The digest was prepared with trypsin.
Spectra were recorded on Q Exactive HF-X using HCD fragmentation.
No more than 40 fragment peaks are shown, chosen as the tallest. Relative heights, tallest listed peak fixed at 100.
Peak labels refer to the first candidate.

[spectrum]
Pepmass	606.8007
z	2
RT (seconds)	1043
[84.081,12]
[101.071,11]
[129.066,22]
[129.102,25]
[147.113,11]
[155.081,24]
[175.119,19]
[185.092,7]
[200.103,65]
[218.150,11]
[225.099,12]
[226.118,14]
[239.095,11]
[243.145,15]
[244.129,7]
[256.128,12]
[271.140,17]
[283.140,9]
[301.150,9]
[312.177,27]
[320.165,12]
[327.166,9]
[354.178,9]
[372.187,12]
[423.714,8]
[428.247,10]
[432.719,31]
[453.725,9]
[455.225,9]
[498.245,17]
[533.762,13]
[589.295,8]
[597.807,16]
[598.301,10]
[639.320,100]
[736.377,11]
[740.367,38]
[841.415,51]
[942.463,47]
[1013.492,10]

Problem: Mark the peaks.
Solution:
| m/z | ion |
|---|---|
| 175.12 | y_1 +R |
| 312.18 | y_2 +H |
| 639.32 | y_5 +PTE |
| 740.37 | y_6 +T |
| 841.42 | y_7 +T |
| 942.46 | y_8 +T |
| 1013.49 | y_9 +A |
| 129.07 | b_2 +GA |
| 200.10 | b_3 +A |
| 271.14 | b_4 +A |
| 372.19 | b_5 +T |
| 498.25 | y_9-18^2 |
| 533.76 | y_10-18^2 |
| 354.18 | b_5-18 |
| 455.23 | b_6-18 |
| 101.07 | a_2 |
| 243.15 | a_4 |
| 226.12 | internal-AAT-18 |
| 244.13 | internal-AAT |

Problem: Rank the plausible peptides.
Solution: GAAATTTPTEHR - 99%

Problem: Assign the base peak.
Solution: The ion y_5 gives the peak at m/z 639.320; it corresponds to the last 5 residues (PTEHR), charge 1+.

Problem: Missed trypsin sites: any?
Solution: No.